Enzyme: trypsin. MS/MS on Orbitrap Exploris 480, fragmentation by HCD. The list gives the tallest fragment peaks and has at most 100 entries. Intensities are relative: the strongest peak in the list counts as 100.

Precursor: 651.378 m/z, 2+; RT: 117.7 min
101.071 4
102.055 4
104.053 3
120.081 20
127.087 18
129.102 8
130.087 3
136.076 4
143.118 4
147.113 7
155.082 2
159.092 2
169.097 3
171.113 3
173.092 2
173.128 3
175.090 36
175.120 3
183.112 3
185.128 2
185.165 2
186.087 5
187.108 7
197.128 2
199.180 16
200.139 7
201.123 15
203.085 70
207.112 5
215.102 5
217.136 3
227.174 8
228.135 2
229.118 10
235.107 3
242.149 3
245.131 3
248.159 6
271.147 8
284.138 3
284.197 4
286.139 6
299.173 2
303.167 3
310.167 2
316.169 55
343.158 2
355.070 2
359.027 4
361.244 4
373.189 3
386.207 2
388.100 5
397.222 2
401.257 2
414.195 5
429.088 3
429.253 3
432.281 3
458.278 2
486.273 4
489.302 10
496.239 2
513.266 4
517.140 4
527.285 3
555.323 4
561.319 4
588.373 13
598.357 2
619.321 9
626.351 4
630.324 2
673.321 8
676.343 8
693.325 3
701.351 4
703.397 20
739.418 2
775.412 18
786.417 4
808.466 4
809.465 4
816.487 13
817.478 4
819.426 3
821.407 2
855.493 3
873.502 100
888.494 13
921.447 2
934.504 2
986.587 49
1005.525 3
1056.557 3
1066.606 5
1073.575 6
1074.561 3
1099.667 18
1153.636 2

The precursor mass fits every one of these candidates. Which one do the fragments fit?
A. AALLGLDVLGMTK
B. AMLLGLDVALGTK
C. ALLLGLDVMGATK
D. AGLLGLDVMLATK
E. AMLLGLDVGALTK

Best fit: E
b and y ions that find a matching peak: 2 for A, 13 for B, 3 for C, 4 for D and 15 for E.

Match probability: 99%
Peak labels:
* 873.502 = y9
* 203.085 = b2
* 316.169 = b3
* 986.587 = y10
* 175.090 = a2
* 703.397 = y7
* 1099.667 = y11
* 199.180 = int LL-CO
* 201.123 = int LD-CO
* 588.373 = y6
* 816.487 = y8
* 489.302 = y5
* 229.118 = int LD
* 227.174 = int LL
* 129.102 = y1-H2O
* 147.113 = y1
* 187.108 = int DV-CO
* 286.139 = int GLD
* 248.159 = y2
* 215.102 = int DV
* 486.273 = b5
* 361.244 = y3
* 284.197 = int LLG
* 143.118 = int LG-CO
* 217.136 = int ML-CO
* 104.053 = imm(M)
* 429.253 = b4
* 245.131 = int ML
* 171.113 = int LG
* 432.281 = y4
* 130.087 = y1-NH3
* 855.493 = y9-H2O
* 242.149 = int GAL
* 185.128 = int AL
* 228.135 = int VGA
* 458.278 = a5
* 343.158 = int DVGA
* 401.257 = a4